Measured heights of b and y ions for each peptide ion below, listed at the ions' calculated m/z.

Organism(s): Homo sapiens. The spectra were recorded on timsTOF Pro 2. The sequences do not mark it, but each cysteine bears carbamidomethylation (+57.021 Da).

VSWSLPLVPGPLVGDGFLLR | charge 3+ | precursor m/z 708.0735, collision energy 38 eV
288.203	20	y2
605.377	19	y5
620.856	100	y12^2
670.356	44	b6
720.404	75	y6
777.425	19	y7
876.494	44	y8
1143.652	69	y11

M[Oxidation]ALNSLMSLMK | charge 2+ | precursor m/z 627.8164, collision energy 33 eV
332.164	39	b3
391.237	100	y3
478.269	37	y4
777.363	16	b7
864.395	30	b8
1108.520	7	b10

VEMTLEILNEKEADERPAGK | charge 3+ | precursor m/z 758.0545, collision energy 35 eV
229.118	55	b2
329.188	35	y6^2
360.159	68	b3
372.224	15	y4
422.220	6	y8^2
461.206	82	b4
528.325	29	y5
550.788	27	y10^2
574.291	33	b5
615.310	54	y11^2
657.368	47	y6
672.331	38	y12^2
703.333	32	b6
728.873	55	y13^2
772.395	14	y7
785.415	58	y14^2
816.417	22	b7
843.432	16	y8
849.936	51	y15^2
906.479	37	y16^2
929.501	33	b8
957.002	100	y17^2
972.474	13	y9
1022.523	100	y18^2
1043.544	5	b9
1087.044	29	y19^2
1100.569	5	y10
1172.587	10	b10
1229.612	11	y11
1343.655	11	y12
1456.739	21	y13

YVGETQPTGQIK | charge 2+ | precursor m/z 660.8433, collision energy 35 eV
263.139	42	b2
320.160	66	b3
445.277	10	y4
449.203	48	b4
546.325	29	y5
643.377	88	y6
678.309	12	b6
771.436	10	y7
872.484	100	y8
1001.526	35	y9
1058.548	39	y10
1157.616	26	y11

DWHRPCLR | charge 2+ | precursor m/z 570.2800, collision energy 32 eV
439.172	57	b3
545.286	100	y4
595.274	15	b4
692.326	5	b5
701.388	35	y5
852.357	12	b6

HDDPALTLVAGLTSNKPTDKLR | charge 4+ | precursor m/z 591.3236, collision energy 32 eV
365.216	43	y6^2
368.120	31	b3
375.674	27	b7^2
416.298	27	y3
429.264	42	y7^2
465.173	8	b4
529.801	22	y9^2
531.325	25	y4
536.210	100	b5
580.325	15	y10^2
636.867	52	y11^2
649.294	42	b6
665.378	40	y12^2
700.896	45	y13^2
729.425	56	y6
750.342	41	b7
750.431	6	y14^2
857.497	40	y16^2
857.520	27	y7
863.426	6	b8
971.563	13	y8
1058.595	39	y9
1329.749	6	y12